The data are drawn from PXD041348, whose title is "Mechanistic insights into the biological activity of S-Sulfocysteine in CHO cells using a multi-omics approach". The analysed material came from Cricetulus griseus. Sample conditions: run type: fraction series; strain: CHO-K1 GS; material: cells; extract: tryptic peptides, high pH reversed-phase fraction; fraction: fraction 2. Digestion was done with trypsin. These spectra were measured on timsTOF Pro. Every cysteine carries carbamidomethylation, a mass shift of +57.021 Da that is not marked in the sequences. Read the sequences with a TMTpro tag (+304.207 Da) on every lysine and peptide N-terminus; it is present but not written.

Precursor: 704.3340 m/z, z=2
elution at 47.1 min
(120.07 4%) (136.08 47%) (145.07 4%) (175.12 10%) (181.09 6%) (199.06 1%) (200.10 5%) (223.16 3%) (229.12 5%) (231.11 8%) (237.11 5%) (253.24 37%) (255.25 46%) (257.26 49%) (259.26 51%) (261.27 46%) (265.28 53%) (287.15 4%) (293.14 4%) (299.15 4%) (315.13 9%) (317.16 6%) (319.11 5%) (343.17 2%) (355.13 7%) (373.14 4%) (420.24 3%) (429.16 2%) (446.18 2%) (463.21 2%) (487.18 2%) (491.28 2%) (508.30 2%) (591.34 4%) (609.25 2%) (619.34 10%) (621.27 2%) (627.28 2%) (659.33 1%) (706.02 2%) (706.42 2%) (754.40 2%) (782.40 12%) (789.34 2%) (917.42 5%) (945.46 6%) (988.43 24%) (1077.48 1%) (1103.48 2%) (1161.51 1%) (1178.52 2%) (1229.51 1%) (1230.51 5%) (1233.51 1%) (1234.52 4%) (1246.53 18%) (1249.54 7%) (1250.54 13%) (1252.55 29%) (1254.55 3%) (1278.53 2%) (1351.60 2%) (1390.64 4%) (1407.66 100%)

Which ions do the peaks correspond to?
136.08 (immonium Y) | 175.12 (y1) | 420.24 (b1) | 446.18 (y3-NH3) | 463.21 (y3) | 491.28 (b2) | 591.34 (a3) | 609.25 (y4-NH3) | 619.34 (b3) | 754.40 (a4) | 782.40 (b4) | 789.34 (y5) | 945.46 (b5) | 988.43 (y7) | 1407.66 (precursor)

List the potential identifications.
{"DAQYYCQR": "99%"}

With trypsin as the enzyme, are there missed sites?
It has none.

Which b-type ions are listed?
b1, b2, b3, b4 and b5.

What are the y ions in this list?
y1, y3, y5 and y7.

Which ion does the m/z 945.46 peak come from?
m/z 945.46 is b5: the first 5 residues (DAQYY), charge 1+.